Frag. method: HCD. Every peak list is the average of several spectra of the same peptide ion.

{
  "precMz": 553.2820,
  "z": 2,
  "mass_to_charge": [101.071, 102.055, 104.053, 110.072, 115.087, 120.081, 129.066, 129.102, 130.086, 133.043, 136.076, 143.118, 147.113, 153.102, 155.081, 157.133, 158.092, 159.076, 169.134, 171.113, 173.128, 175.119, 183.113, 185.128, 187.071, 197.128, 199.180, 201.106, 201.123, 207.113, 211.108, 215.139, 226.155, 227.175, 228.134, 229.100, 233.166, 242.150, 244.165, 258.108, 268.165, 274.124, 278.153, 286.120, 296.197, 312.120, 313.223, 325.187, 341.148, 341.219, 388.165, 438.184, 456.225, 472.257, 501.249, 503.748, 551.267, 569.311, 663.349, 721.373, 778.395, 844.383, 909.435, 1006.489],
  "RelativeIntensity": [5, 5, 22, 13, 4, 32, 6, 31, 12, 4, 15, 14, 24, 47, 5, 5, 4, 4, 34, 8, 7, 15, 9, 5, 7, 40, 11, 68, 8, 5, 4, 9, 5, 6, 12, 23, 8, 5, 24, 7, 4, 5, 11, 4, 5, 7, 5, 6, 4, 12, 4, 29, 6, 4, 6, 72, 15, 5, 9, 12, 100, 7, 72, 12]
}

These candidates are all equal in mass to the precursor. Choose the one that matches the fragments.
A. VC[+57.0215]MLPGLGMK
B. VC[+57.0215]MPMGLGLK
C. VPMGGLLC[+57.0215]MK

C, peptide VPMGGLLC[+57.0215]MK.

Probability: 99%
Ion assignments: y7 = 778.395, y8 = 909.435, y9(2+) = 503.748, int PM-CO = 201.106, b2 = 197.128, a2 = 169.134, y1-H2O = 129.102, y3 = 438.184, y1 = 147.113, int PM = 229.100, immonium M = 104.053, y4 = 551.267, int GL-CO = 143.118, y9 = 1006.489, int GGLL = 341.219, y1-NH3 = 130.086, int GGL = 228.134, y6 = 721.373, int LL-CO = 199.180, y2 = 278.153, int GL = 171.113, int PMGGL = 456.225, int LL = 227.175, int LC[+57.0215] = 274.124, int PMGGLL = 569.311, int PMG = 286.120, immonium C(cam) = 133.043